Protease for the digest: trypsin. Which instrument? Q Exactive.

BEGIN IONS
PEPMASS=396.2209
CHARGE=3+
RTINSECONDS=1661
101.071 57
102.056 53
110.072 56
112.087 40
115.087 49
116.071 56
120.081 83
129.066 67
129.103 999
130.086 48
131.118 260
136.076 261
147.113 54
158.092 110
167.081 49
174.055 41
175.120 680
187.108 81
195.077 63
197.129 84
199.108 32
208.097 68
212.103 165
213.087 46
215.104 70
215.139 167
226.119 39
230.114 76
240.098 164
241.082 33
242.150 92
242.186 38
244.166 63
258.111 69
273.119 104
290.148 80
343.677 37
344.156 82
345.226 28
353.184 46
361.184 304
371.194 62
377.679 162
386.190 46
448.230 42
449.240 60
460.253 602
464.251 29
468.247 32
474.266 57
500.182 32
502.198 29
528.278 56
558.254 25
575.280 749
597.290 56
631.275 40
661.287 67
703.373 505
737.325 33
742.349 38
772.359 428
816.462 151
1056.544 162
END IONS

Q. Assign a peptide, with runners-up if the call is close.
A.
1. LQEIKDVADR: confident, 99%

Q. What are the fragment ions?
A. 575.280 (y5), 175.120 (y1), 460.253 (y4), 703.373 (y6), 361.184 (y3), 240.098 (QE-18 internal), 1056.544 (y9-17), 816.462 (y7), 158.092 (y1-17), 273.119 (y2-17), 242.150 (b2), 344.156 (y3-17), 187.108 (DV-28 internal), 290.148 (y2), 230.114 (QE-28 internal), 215.104 (DV internal), 258.111 (QE internal), 371.194 (b3), 101.071 (imm. Q), 528.278 (y9-18^2+), 102.056 (imm. E), 353.184 (b3-18), 112.087 (imm. R-17), 242.186 (IK internal), 343.677 (y6-17^2+), 464.251 (y8-18^2+), 558.254 (y5-17)

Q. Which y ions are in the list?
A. y1, y2, y3, y4, y5, y6 and y7.

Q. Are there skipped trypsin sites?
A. Count: 1. Location: after K5.

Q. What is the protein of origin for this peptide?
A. ABC transporter domain-containing protein (HMPREF9195_00119, A0AA87NUA9, Treponema medium), residues 192 to 201.

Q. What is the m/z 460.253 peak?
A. The ion y4 accounts for m/z 460.253: the last 4 residues (VADR), charge 1+.